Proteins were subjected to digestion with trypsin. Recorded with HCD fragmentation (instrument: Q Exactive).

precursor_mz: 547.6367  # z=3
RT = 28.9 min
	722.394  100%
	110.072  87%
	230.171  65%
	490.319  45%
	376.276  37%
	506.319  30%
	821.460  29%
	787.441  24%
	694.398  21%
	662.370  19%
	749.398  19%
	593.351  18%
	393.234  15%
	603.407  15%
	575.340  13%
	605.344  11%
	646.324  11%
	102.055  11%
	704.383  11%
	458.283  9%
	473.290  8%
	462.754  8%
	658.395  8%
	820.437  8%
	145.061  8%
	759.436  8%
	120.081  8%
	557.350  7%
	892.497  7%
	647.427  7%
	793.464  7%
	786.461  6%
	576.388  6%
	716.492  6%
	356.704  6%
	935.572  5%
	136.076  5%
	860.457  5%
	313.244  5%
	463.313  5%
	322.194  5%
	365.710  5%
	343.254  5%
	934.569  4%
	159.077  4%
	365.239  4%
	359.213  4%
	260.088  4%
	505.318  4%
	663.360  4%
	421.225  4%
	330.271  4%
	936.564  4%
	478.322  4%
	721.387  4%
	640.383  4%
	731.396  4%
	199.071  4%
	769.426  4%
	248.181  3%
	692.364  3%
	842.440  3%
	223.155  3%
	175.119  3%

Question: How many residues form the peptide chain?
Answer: A total of 11 residues.

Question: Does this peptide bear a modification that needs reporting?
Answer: Yes, it is modified: a TMT 6/10/11-plex tag on the N-terminus and a TMT 6/10/11-plex tag on K11.

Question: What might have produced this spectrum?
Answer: [TMT6plex]-YLSEVASGDNK[TMT6plex] (confidence 99%)

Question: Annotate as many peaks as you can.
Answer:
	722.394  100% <b4>
	110.072  87% <unassigned>
	230.171  65% <tag ion>
	490.319  45% <y2>
	376.276  37% <y1>
	506.319  30% <b2>
	821.460  29% <b5>
	787.441  24% <unassigned>
	694.398  21% <a4>
	662.370  19% <y4>
	749.398  19% <y5>
	593.351  18% <b3>
	393.234  15% <b1>
	603.407  15% <unassigned>
	575.340  13% <b3-H2O>
	605.344  11% <y3>
	646.324  11% <unassigned>
	102.055  11% <imm E>
	704.383  11% <b4-H2O>
	458.283  9% <unassigned>
	473.290  8% <y2-NH3>
	462.754  8% <unassigned>
	658.395  8% <unassigned>
	820.437  8% <y6>
	145.061  8% <internal-SG>
	759.436  8% <unassigned>
	120.081  8% <unassigned>
	557.350  7% <unassigned>
	892.497  7% <b6>
	647.427  7% <unassigned>
	793.464  7% <a5>
	786.461  6% <unassigned>
	576.388  6% <unassigned>
	716.492  6% <unassigned>
	356.704  6% <unassigned>
	935.572  5% <unassigned>
	136.076  5% <imm Y>
	860.457  5% <unassigned>
	313.244  5% <unassigned>
	463.313  5% <unassigned>
	322.194  5% <unassigned>
	365.710  5% <unassigned>
	343.254  5% <unassigned>
	934.569  4% <unassigned>
	159.077  4% <internal-AS>
	365.239  4% <a1>
	359.213  4% <unassigned>
	260.088  4% <internal-SGD>
	505.318  4% <unassigned>
	663.360  4% <unassigned>
	421.225  4% <unassigned>
	330.271  4% <unassigned>
	936.564  4% <unassigned>
	478.322  4% <a2>
	721.387  4% <unassigned>
	640.383  4% <unassigned>
	731.396  4% <y5-H2O>
	199.071  4% <unassigned>
	769.426  4% <unassigned>
	248.181  3% <unassigned>
	692.364  3% <unassigned>
	842.440  3% <unassigned>
	223.155  3% <unassigned>
	175.119  3% <unassigned>

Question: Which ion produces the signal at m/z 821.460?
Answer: What appears at m/z 821.460 is b5, namely the first 5 residues (YLSEV), charge 1+.